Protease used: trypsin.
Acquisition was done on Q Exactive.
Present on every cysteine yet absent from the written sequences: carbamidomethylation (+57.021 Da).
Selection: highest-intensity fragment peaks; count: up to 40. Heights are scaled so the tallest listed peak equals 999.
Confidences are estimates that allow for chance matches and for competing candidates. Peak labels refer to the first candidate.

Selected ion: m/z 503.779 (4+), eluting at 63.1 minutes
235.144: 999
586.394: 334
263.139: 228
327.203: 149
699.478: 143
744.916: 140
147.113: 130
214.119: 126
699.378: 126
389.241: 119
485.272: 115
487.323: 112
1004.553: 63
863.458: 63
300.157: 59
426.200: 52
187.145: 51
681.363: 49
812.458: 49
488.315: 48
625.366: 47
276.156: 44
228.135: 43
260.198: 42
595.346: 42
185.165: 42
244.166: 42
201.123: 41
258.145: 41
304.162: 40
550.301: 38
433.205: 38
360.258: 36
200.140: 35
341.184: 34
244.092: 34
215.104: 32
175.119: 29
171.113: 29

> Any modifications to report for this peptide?
No reportable modification.

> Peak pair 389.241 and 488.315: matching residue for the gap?
The spacing of 99.074 matches valine (V), whose residue mass is 99.068.

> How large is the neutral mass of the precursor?
The neutral mass is 2011.087 Da, from (m/z − 1.00728) × 4.

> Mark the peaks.
y1+ +K (147.11), y2+ +E (276.16), y3+ +L (389.24), y4+ +V (488.32), y5+ +H (625.37), y8+ +HEI (1004.55), b2+ +YV (263.14), b3+ +Y (426.20), y2-H2O+ (258.15), a2+ (235.14), internal VA (171.11), internal ADI (300.16)

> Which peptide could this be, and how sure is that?
YVYVADILAHEIHVLEK
Est. probability: 0.99